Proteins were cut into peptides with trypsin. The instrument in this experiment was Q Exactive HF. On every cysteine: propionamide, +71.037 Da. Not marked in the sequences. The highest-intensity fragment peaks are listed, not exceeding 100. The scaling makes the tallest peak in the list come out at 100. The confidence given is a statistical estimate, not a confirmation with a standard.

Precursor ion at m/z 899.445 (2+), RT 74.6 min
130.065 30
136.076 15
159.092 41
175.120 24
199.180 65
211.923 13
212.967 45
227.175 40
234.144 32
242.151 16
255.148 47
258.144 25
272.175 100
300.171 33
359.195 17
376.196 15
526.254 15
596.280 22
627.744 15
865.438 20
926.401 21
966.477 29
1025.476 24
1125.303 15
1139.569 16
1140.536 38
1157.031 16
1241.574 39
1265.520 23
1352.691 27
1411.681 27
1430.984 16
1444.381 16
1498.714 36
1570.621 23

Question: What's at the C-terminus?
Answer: Lysine [K].

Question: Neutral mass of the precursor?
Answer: Computed: 1796.875 Da. Method: (m/z − 1.00728) × 2.

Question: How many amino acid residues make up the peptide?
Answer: It contains 15 residues.

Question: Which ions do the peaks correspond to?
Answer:
y2 +SK 234.144
y7 865.438
y8 +T 966.477
y9 +C 1140.536
y10 +T 1241.574
y12 +GL 1411.681
y13 +S 1498.714
b2 +WL 300.171
a2 272.175
internal-LSG 258.144
immonium W 159.092

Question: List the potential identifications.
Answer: {"WLSGLTCTEQNFISK": "99%"}

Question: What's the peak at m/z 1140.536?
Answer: m/z 1140.536 is due to y9, that is, the last 9 residues (CTEQNFISK), charge 1+.

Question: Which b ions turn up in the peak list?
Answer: b2.

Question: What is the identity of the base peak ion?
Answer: m/z 272.175 represents a2, namely the first 2 residues (WL), charge 1+, minus CO.

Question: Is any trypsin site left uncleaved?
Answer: The peptide contains none.